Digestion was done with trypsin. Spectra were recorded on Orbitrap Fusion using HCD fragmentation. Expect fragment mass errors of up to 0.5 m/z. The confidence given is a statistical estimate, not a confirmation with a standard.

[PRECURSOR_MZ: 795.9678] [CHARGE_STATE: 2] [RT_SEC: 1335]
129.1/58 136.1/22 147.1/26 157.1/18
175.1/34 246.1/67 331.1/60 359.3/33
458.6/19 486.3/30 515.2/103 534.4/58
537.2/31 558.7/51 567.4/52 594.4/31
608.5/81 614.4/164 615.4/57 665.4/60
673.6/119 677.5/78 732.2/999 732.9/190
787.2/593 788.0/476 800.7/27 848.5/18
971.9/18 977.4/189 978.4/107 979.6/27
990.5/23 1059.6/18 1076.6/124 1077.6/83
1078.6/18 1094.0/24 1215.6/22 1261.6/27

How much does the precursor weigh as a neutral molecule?
Evaluating 2 × (m/z − 1.00728) gives 1589.921 Da.

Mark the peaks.
147.1 [y1+]; 614.4 [y5+]; 1076.6 [y9+]; 515.2 [b4+]; 977.4 [b8+]; 567.4 [b9++]; 129.1 [y1-H2O+]; 848.5 [y7-H2O+]; 1059.6 [y9-NH3+]; 594.4 [b5-H2O+]; 331.1 [a3+]; 673.6 [y11++ or b11++]; 787.2 [p-H2O++]; 615.4 [y5+ iso1]; 978.4 [b8+ iso1]; 1077.6 [y9+ iso1]

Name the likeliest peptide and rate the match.
MNIRPLHDRVIVK, very strong, 99%